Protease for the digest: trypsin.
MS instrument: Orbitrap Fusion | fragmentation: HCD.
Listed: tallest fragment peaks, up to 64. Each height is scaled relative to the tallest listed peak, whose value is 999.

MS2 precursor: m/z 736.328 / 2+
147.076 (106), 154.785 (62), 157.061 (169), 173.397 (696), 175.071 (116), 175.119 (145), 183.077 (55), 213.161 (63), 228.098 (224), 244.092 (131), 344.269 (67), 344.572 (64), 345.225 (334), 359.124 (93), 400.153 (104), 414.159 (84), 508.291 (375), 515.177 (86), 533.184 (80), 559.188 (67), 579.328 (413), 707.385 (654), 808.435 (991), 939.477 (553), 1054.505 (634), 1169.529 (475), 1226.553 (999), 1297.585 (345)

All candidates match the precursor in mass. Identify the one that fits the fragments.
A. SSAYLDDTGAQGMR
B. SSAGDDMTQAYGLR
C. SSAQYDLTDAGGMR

Which one? B, SSAGDDMTQAYGLR.

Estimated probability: 99%
Explained peaks: 147.076 = a(2) | 157.061 = b(2)-H2O | 175.071 = b(2) | 175.119 = y(1) | 228.098 = b(3)-H2O | 244.092 = int(AGD) | 345.225 = y(3) | 359.124 = int(AGDD) | 400.153 = b(5)-H2O | 508.291 = y(4) | 515.177 = b(6)-H2O | 533.184 = b(6) | 579.328 = y(5) | 707.385 = y(6) | 808.435 = y(7) | 939.477 = y(8) | 1054.505 = y(9) | 1169.529 = y(10) | 1226.553 = y(11) | 1297.585 = y(12)